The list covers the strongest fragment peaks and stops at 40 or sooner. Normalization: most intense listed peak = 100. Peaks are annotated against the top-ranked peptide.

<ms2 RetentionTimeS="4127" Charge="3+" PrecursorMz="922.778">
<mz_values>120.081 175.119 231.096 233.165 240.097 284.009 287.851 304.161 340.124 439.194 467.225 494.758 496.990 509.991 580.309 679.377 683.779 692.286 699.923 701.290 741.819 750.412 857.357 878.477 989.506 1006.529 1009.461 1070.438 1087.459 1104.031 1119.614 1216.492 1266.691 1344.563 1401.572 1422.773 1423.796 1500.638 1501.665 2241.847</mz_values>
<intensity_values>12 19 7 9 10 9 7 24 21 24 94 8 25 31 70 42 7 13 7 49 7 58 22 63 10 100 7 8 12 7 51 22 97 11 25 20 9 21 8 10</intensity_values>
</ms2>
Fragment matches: 175.119 y1; 304.161 y2; 467.225 y3; 580.309 y4; 679.377 y5; 750.412 y6; 878.477 y7; 1006.529 y8; 1119.614 y9; 1266.691 y10; 1422.773 y12; 340.124 b3; 439.194 b4; 857.357 b8; 1087.459 b10; 1216.492 b11; 1344.563 b12; 1401.572 b13; 701.290 b13++; 1500.638 b14; 989.506 y8-NH3; 494.758 y8-H2O++; 692.286 b13-H2O++; 741.819 b14-H2O++; 231.096 internal-TE; 120.081 immonium F
Top hit: DSHVSTTETEEQGVFLQQAVIYER
Confidence in the match: 99%
Alternatives: none
Molecular formula: C119H184N32O44 | Bond coverage: 17 of 23 | Protein: Syntaxin-19 (STX19, Q8N4C7) | Position in protein: 20-43 | Species: Homo sapiens | Observed mass: 2765.312 Da

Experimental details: The sample comes from Homo sapiens. Digestion enzyme: trypsin. The data were collected using HCD fragmentation.